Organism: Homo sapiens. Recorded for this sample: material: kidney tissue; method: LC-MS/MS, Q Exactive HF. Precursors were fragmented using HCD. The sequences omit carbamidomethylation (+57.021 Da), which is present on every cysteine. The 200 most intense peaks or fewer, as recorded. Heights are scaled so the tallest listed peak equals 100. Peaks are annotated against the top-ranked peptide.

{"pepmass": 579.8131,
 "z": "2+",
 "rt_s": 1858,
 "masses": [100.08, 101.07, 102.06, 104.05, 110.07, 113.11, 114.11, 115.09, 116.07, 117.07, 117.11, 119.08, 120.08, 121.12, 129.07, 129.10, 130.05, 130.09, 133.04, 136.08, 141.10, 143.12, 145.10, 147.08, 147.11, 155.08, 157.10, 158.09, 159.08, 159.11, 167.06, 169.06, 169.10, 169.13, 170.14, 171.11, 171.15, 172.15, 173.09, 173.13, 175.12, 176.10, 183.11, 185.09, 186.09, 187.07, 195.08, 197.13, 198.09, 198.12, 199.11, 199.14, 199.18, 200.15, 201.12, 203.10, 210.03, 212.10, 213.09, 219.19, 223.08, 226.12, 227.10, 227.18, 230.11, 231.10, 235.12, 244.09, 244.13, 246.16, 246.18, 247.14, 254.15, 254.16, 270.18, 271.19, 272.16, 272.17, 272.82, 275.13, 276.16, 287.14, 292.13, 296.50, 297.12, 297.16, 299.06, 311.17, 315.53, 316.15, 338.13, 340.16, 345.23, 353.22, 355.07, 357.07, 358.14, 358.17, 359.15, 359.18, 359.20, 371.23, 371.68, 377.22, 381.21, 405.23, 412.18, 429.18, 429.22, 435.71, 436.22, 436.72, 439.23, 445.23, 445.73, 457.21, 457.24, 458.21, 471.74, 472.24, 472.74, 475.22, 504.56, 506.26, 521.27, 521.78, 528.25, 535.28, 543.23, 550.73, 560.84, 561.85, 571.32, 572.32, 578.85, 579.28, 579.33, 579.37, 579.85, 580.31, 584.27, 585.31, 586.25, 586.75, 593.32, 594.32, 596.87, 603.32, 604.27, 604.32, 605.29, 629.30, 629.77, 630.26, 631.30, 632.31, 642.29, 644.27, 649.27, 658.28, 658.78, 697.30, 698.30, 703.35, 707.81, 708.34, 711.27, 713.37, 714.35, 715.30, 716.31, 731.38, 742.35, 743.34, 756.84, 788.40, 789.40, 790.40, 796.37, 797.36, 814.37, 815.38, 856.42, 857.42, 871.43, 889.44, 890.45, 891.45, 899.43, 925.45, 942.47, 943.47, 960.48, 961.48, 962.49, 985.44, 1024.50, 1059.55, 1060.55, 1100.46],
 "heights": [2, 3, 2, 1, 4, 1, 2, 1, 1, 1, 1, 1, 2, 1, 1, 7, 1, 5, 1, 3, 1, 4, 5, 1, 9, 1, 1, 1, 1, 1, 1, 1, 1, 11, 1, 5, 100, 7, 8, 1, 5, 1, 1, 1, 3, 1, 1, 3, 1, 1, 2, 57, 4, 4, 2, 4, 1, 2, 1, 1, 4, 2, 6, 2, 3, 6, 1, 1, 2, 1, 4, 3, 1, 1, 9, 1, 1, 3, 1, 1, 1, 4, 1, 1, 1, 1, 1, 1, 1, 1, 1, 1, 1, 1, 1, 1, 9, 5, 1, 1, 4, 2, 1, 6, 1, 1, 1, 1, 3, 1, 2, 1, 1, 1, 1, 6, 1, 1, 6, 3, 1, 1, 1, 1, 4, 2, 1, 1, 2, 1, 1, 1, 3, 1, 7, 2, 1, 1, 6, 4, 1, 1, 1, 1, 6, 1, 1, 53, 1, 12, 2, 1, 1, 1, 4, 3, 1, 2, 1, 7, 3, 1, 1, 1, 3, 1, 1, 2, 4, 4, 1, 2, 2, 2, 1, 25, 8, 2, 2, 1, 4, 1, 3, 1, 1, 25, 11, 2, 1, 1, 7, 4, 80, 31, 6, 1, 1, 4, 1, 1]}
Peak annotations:
101.07 immonium Q
102.06 immonium E
104.05 immonium M
129.10 y1-H2O+
130.09 y1-NH3+
143.12 internal VA-CO
145.10 internal AT-CO
147.11 y1+
155.08 internal AT-H2O
158.09 internal GQ-CO
159.08 internal TG
171.11 internal VA
171.15 a2+
172.15 a2+ iso1
173.09 internal AT
186.09 internal GQ
198.12 internal QP-CO
199.11 internal PE-CO
199.14 b2+
200.15 b2+ iso1
212.10 internal ATG-H2O
226.12 internal QP
227.10 internal PE
230.11 internal ATG
246.18 y2+
270.18 b3+
271.19 b3+ iso1
287.14 internal TGQ
353.22 b4-H2O+
358.14 internal PEM
358.17 internal ATGQ
359.15 internal PEM iso1
359.18 internal ATGQ iso1
371.23 b4+
377.22 y3+
412.18 internal GQPE
436.22 y8-H2O++
436.72 y8-H2O++ iso1
445.23 y8++
445.73 y8++ iso1
457.21 internal PEMV
458.21 internal PEMV iso1
471.74 y9-H2O++
472.24 y9-H2O++ iso1
472.74 y9-H2O++ iso2
506.26 y4+
521.27 y10-H2O++
521.78 y10-H2O++ iso1
585.31 y5-H2O+
603.32 y5+
604.32 y5+ iso1
713.37 y6-H2O+
714.35 y6-NH3+
731.38 y6+
788.40 y7+
789.40 y7+ iso1
790.40 y7+ iso2
889.44 y8+
890.45 y8+ iso1
891.45 y8+ iso2
942.47 y9-H2O+
943.47 y9-H2O+ iso1
960.48 y9+
961.48 y9+ iso1
962.49 y9+ iso2
1059.55 y10+
1060.55 y10+ iso1
Proposed peptides:
1. VVATGQPEMVK (prob. 99%)
PTMs: none
Theoretical neutral mass: 1157.6114 Da
Error: +0.2 ppm
Explained intensity: 74%
Protein: C-1-tetrahydrofolate synthase, cytoplasmic (MTHFD1, P11586)
Neutral mass: 1157.612 Da